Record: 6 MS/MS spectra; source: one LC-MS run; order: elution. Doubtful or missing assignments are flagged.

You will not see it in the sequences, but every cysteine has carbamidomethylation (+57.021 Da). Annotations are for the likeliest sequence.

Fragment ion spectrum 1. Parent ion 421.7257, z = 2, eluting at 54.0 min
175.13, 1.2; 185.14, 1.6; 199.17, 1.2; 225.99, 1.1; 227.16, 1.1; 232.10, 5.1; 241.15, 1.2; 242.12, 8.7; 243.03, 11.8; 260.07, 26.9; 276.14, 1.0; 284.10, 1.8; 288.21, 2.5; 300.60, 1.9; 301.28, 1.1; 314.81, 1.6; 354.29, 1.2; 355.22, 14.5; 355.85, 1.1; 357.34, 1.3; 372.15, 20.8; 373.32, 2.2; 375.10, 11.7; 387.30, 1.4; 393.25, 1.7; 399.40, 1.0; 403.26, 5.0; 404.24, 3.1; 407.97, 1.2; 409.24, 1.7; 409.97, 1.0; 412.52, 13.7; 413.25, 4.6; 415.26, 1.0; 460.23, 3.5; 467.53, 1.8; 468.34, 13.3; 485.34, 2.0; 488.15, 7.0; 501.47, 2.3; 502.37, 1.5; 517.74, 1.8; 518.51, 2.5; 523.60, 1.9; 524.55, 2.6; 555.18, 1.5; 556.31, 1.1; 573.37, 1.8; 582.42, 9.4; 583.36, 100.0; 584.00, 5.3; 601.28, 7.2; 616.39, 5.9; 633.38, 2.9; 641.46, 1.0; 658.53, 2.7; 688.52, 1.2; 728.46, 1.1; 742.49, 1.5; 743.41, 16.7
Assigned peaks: [(355.22, "y3+"), (468.34, "y4+"), (583.36, "y5+"), (743.41, "y6+"), (372.15, "y6++"), (260.07, "b2+"), (375.10, "b3+"), (488.15, "b4+"), (601.28, "b5+"), (243.03, "b2-NH3+"), (232.10, "a2+"), (460.23, "a4+"), (242.12, "y2+ or b2-H2O+"), (412.52, "precursor-H2O++")]
Putative IDs:
- VCDILGR[Label:13C(6)15N(4)], 99%
Modifications: a heavy SILAC label on R7; Molecular formula: C28[13C]6H61N7[15N]4O11S; Precursor mass error: +1.5 ppm; Bond coverage: 5 of 6; Neutral mass: 841.437 Da

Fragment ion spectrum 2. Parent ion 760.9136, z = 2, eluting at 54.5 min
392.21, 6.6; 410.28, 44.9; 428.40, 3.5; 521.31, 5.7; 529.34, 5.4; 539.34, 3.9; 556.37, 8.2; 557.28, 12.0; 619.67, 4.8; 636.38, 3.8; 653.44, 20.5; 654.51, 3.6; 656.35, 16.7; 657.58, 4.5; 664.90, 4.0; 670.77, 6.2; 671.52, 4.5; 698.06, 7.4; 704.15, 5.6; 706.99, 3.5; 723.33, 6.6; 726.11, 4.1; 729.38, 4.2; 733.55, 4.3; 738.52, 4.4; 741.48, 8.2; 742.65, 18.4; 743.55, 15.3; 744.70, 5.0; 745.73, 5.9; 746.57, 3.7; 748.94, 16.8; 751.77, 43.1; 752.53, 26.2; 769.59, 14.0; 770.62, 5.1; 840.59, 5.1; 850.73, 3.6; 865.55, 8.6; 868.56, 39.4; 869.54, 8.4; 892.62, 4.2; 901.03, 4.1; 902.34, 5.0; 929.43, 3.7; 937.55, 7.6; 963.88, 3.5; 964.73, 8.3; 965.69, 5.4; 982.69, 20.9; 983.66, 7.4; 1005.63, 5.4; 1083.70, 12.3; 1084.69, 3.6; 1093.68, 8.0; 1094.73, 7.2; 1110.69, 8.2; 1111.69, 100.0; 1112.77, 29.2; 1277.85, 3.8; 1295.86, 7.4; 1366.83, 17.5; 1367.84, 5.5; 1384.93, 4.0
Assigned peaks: [(653.44, "y6+"), (865.55, "y8+"), (964.73, "y9+"), (1093.68, "y10+"), (428.40, "b3+"), (557.28, "b4+"), (656.35, "b5+"), (769.59, "b6+"), (868.56, "b7+"), (982.69, "b8+"), (1111.69, "b9+"), (556.37, "b9++"), (1295.86, "b11+"), (1366.83, "b12+"), (521.31, "y5-H2O+"), (636.38, "y6-NH3+"), (850.73, "b7-H2O+"), (1277.85, "b11-H2O+"), (529.34, "a4+"), (741.48, "a6+"), (840.59, "a7+"), (1083.70, "a9+"), (410.28, "y4+ or b3-H2O+"), (751.77, "precursor-H2O++"), (654.51, "y6+ iso1"), (770.62, "b6+ iso1"), (869.54, "b7+ iso1"), (983.66, "b8+ iso1"), (1112.77, "b9+ iso1"), (1367.84, "b12+ iso1")]
Putative IDs:
- R[Label:13C(6)15N(4)]FNEVLVNEPSAK[Label:13C(6)15N(2)], 99%
Modifications: a heavy SILAC label on R1 and a heavy SILAC label on K13; Molecular formula: C54[13C]12H107N13[15N]6O21; Precursor mass error: +0.8 ppm; Bond coverage: 9 of 12; Neutral mass: 1519.813 Da

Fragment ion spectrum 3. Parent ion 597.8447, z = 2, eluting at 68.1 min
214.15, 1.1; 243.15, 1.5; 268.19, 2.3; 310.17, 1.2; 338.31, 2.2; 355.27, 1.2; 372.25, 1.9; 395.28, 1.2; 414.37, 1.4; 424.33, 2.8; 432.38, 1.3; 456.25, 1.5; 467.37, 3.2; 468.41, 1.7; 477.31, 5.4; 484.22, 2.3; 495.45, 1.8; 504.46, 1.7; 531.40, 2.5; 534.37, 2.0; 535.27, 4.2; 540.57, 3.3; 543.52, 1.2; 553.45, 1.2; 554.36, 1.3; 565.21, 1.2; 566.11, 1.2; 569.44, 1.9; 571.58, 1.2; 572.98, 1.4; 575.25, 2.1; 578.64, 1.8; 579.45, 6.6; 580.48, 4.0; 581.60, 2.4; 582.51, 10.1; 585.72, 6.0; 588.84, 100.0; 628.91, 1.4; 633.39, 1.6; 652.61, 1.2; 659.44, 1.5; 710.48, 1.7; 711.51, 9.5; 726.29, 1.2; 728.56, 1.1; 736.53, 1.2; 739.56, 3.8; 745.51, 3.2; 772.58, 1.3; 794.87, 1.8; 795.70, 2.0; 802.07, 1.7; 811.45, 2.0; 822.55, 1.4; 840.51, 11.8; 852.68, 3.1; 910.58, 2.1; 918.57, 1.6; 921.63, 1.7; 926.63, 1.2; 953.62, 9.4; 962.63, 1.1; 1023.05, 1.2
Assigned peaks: [(268.19, "y2+"), (424.33, "y4+"), (582.51, "y6+"), (711.51, "y7+"), (840.51, "y8+"), (953.62, "y9+"), (484.22, "b4+"), (338.31, "b3-NH3+"), (467.37, "b4-NH3+"), (910.58, "b9-NH3+"), (588.84, "precursor-H2O++")]
Putative IDs:
- QIIEESAGVLK[Label:13C(6)15N(2)], 99%
Modifications: a heavy SILAC label on K11; Molecular formula: C46[13C]6H91N11[15N]2O18; Precursor mass error: +0.1 ppm; Bond coverage: 6 of 10; Neutral mass: 1193.675 Da

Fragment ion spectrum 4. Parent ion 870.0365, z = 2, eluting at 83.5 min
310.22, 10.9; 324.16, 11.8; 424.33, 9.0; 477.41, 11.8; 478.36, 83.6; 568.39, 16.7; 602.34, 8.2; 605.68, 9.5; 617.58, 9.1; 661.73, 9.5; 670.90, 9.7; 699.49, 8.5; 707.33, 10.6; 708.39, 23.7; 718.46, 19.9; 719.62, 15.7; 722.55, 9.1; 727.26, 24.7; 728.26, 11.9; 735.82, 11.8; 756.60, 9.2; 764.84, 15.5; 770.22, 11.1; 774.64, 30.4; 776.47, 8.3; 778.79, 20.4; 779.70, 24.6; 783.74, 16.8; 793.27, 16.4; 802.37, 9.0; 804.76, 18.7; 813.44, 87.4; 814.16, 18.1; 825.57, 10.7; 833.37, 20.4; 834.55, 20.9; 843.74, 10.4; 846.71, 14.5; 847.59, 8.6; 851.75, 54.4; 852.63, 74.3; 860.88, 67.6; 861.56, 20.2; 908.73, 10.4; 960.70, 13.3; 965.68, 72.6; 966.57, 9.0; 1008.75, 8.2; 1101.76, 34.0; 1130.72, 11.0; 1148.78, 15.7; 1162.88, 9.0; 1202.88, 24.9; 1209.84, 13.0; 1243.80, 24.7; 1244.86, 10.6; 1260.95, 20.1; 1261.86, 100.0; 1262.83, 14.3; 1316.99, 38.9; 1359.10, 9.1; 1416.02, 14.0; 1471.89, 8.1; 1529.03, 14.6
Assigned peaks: [(478.36, "y4+"), (779.70, "y7+"), (908.73, "y8+"), (965.68, "y9+"), (1101.76, "y10+"), (1202.88, "y11+"), (1316.99, "y12+"), (1416.02, "y13+"), (1529.03, "y14+"), (813.44, "y15++"), (774.64, "b7+"), (960.70, "b9+"), (1148.78, "b11+"), (1261.86, "b12+"), (1471.89, "b14+"), (793.27, "b15++"), (756.60, "b7-H2O+"), (1130.72, "b11-H2O+"), (1243.80, "b12-H2O+"), (860.88, "precursor-H2O++"), (966.57, "y9+ iso1"), (1262.83, "b12+ iso1")]
Putative IDs:
- IPIVNTK[Label:13C(6)15N(2)]GESTIPLIK[Label:13C(6)15N(2)], 99%
Modifications: a heavy SILAC label on K7 and a heavy SILAC label on K16; Molecular formula: C67[13C]12H139N15[15N]4O23; Precursor mass error: +0.5 ppm; Bond coverage: 13 of 15; Neutral mass: 1738.058 Da

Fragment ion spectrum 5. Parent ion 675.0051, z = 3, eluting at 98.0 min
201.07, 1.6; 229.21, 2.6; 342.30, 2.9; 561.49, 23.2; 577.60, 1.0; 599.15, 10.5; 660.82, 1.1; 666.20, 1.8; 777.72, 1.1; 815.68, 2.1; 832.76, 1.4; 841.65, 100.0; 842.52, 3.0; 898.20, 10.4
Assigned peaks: [(561.49, "y5+"), (841.65, "y16++"), (898.20, "y17++"), (599.15, "y17+++"), (229.21, "b2+"), (342.30, "b3+")]
Putative IDs:
- DLLPEGFTHPGSPNGTFTK[Label:13C(6)15N(2)], 60%
- other, 40%
Neutral mass: 2021.993 Da

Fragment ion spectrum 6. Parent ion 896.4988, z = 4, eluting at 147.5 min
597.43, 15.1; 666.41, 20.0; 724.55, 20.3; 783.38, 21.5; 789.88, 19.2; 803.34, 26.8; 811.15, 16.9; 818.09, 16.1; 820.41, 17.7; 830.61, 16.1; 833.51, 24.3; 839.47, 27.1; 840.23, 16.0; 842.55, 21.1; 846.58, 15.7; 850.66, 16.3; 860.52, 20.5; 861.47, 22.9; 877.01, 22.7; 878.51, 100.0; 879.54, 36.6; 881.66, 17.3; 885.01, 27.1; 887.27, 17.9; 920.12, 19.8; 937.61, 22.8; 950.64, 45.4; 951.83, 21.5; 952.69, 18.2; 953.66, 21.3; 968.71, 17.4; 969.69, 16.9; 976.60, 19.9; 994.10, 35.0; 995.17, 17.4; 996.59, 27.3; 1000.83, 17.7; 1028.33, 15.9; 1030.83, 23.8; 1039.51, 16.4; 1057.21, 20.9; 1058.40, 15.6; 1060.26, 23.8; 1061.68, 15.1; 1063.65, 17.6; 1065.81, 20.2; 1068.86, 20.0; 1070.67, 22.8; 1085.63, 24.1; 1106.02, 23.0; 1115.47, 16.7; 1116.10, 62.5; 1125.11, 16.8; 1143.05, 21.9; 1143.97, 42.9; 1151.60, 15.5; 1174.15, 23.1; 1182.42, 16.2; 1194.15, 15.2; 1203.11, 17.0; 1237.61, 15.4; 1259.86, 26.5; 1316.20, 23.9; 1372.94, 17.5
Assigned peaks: [(597.43, "y5+"), (839.47, "y7+"), (1065.81, "y9+"), (937.61, "y16++"), (994.10, "y17++"), (1203.11, "b22++"), (1259.86, "b23++"), (1372.94, "b25++"), (1143.97, "b31+++"), (953.66, "b9+ or b26+++"), (1151.60, "b11-H2O+ or y20++"), (1316.20, "b24++ or y23++")]
Putative IDs:
- AYIGDILK[Label:13C(6)15N(2)]ADTIDQALADFK[Label:13C(6)15N(2)]PEIIINQITDLK[Label:13C(6)15N(2)], 70%
- other, 30%
Neutral mass: 3581.966 Da

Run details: The sample was obtained from Staphylococcus aureus subsp. aureus str. Newman. The digesting enzyme was trypsin. Peptides were fragmented with CID. Low-resolution MS/MS; allow 0.5 m/z on fragment masses.